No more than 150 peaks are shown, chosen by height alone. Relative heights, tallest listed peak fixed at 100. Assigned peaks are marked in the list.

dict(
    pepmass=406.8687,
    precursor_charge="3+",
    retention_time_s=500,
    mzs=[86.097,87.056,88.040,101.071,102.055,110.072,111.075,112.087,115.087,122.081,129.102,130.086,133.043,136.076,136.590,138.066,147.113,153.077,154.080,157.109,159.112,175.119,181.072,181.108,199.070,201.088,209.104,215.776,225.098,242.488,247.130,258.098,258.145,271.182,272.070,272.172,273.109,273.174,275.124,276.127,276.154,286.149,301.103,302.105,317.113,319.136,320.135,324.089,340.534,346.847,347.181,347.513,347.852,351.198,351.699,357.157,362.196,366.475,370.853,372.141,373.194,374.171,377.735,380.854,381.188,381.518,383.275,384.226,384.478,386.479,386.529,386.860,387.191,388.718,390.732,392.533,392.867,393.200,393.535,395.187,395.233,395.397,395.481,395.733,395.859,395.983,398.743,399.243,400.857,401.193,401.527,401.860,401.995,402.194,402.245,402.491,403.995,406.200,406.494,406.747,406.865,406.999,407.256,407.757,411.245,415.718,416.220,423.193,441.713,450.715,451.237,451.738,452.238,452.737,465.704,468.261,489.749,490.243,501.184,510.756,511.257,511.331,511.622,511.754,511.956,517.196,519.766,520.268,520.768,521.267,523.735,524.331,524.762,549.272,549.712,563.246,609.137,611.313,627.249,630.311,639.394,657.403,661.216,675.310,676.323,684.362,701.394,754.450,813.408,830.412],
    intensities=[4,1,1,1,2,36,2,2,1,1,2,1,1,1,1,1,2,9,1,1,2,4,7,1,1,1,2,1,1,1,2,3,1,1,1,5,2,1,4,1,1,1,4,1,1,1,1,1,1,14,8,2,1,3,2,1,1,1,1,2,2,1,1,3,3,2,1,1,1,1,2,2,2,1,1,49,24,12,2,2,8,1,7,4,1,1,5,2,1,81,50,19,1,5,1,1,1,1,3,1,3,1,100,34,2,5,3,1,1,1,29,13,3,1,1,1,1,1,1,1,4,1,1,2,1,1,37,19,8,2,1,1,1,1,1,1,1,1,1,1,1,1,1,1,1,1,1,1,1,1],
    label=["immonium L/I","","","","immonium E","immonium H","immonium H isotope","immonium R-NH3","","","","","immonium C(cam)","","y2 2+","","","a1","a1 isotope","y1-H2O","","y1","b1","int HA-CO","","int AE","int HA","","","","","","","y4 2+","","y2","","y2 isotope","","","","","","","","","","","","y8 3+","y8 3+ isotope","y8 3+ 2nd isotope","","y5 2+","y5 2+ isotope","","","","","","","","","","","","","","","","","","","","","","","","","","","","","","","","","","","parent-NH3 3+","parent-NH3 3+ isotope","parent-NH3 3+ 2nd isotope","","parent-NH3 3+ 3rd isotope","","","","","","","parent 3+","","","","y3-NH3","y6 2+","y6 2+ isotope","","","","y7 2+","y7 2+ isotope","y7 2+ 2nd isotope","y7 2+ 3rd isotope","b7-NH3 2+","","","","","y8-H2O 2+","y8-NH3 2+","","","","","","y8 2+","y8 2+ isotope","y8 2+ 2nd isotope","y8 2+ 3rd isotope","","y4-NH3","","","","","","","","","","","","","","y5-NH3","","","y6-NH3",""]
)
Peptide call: [Carbamyl]-HHAEC[Carbamidomethyl]LRPR [0.99]
Modifications: carbamylation on the N-terminus and carbamidomethylation on C5; Molecular formula: C49H79N21O14S; Calculated mass: 1217.5836 Da; Share of listed intensity explained: 54%; Residues whose order the peaks leave open: L6-R7

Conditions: The sample derives from Homo sapiens. The sample: strain: U2OS; extract: His10-SUMO-2 conjugate purification (denaturing). Cleaved with trypsin. How were the ions fragmented? By HCD.